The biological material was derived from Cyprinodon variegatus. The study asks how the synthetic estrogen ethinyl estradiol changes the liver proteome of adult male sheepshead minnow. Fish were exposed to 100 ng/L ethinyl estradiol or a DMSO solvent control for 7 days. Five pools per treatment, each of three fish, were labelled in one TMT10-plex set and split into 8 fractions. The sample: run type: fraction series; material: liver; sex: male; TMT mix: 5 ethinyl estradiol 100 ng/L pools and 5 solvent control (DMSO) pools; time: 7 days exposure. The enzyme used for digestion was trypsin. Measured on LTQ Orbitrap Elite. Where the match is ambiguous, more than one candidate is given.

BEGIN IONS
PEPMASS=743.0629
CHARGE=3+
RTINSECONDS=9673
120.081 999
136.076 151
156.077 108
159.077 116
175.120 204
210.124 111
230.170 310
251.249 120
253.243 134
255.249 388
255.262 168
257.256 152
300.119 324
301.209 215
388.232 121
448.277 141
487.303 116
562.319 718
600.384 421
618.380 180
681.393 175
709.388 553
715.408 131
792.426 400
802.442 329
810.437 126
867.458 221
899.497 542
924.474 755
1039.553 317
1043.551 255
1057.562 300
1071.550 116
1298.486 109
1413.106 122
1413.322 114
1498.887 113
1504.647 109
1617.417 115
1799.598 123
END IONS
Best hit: [TMT6plex]-AFGGFTGGFVGTPSDLVNVR
Estimated probability: 99%
Mods: a TMT 6/10/11-plex tag on the N-terminus | Calculated monoisotopic mass: 2226.1636 Da | Mass error: +1.5 ppm | Intensity explained: 77% | Bond coverage: 16 of 19 | Source protein: Mitochondrial dicarboxylate carrier (A0A3Q2D7N2) | Residues: 106-125 | Organism: Cyprinodon variegatus | Termini: one end was not made by the enzyme
Fragment matches: y_1 (175.120); y_3 (388.232); y_4 (487.303); y_5 (600.384); y_6 (715.408); y_7 (802.442); y_8 (899.497); y_10 (1057.562); b_1 (301.209); b_2 (448.277); b_4 (562.319); b_5 (709.388); b_6 (810.437); b_7 (867.458); b_8 (924.474); b_9 (1071.550); y_10-H2O (1039.553); b_6-H2O (792.426); a_5 (681.393); a_9 (1043.551); internal TG (159.077); internal PSD (300.119); immonium F (120.081); cleaved tag (230.170)